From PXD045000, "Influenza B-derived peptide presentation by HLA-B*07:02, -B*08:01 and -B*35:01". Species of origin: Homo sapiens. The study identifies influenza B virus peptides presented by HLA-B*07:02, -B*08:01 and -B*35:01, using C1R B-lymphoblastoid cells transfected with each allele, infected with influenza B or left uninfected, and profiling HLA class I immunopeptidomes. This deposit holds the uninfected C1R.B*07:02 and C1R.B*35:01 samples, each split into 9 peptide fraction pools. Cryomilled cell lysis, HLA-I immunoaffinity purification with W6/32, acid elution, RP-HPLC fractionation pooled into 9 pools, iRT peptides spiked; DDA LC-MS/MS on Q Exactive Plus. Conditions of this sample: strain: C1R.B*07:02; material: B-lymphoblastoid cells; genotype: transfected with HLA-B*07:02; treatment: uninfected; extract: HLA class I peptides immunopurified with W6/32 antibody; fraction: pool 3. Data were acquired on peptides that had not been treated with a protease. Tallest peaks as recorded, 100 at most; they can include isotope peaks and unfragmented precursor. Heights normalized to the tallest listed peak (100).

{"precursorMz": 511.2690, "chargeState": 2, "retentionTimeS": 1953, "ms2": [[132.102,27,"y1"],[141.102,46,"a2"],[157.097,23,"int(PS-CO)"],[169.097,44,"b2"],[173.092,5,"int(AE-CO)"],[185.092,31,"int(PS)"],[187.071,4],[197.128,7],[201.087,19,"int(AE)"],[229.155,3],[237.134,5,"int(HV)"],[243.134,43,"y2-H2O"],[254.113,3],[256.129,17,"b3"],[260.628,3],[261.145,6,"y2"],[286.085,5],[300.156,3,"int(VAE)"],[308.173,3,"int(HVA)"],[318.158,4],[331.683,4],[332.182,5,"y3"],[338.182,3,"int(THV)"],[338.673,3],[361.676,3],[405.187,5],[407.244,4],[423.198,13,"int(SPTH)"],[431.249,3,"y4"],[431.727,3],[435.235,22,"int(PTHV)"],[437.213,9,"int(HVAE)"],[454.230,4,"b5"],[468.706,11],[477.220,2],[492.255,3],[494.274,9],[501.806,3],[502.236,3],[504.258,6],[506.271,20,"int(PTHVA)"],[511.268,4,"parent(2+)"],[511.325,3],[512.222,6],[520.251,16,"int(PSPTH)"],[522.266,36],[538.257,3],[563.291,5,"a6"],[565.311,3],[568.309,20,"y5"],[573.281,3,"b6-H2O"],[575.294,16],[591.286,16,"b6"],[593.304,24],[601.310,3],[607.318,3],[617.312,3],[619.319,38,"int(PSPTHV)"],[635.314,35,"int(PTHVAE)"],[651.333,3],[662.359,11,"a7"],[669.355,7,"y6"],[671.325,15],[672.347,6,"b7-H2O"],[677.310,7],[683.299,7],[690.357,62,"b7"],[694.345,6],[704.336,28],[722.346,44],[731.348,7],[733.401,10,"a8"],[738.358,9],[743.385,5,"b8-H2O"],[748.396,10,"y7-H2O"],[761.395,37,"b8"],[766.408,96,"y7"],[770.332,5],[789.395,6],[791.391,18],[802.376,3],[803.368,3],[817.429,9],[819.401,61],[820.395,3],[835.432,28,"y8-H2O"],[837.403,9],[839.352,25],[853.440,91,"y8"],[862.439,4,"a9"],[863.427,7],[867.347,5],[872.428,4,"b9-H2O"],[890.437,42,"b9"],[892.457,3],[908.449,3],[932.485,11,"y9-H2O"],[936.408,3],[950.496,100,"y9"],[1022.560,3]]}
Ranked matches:
1. APSPTHVAEL | 99%
Modifications: none | Explained intensity: 68% | Backbone bonds with an ion: 9 of 9 | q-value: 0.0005 | Organism: Homo sapiens | Observed mass: 1020.523 Da | Order not shown by the fragments: none